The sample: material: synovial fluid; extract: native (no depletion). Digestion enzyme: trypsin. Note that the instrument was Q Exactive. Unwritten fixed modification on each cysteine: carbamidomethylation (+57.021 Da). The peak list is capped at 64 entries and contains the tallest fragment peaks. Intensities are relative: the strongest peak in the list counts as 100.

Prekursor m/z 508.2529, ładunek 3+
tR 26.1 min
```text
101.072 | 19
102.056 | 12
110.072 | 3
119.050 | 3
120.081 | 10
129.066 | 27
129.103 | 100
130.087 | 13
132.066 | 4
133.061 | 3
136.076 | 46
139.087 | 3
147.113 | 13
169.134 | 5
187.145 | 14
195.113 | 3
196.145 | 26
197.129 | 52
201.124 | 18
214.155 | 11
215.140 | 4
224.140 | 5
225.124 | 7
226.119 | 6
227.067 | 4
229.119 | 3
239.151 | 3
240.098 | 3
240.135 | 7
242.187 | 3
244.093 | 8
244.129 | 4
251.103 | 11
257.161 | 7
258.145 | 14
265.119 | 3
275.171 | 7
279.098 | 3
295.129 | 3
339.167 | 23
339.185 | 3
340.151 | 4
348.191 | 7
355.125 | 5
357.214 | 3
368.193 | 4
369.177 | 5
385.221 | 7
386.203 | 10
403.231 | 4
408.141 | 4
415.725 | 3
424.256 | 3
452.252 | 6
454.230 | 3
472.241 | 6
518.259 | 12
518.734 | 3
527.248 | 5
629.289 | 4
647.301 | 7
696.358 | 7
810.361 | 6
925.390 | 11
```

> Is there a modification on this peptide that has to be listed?
Negative.

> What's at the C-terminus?
Lysine, i.e. K.

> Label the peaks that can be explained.
147.113 is y1 +K, 275.171 is y2 +Q, 403.231 is y3 +Q, 518.259 is y4 +D, 647.301 is y5 +E, 810.361 is y6 +Y, 925.390 is y7 +D, 527.248 is y8^2 +K, 129.103 is y1-H2O, 130.087 is y1-NH3, 257.161 is y2-H2O, 258.145 is y2-NH3, 385.221 is y3-H2O, 386.203 is y3-NH3, 629.289 is y5-H2O, 518.734 is y8-NH3^2, 224.140 is b2-H2O, 225.124 is b2-NH3, 339.167 is b3-H2O, 340.151 is b3-NH3, 452.252 is b4-H2O, 696.358 is b6-NH3, 348.191 is b6-H2O^2, 101.072 is a1, 214.155 is a2, 357.214 is internal DLK, 408.141 is internal DYE, 472.241 is internal DLKD, 102.056 is imm(E), 136.076 is imm(Y)

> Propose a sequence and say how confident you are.
QIDLKDYEDQQK (99%)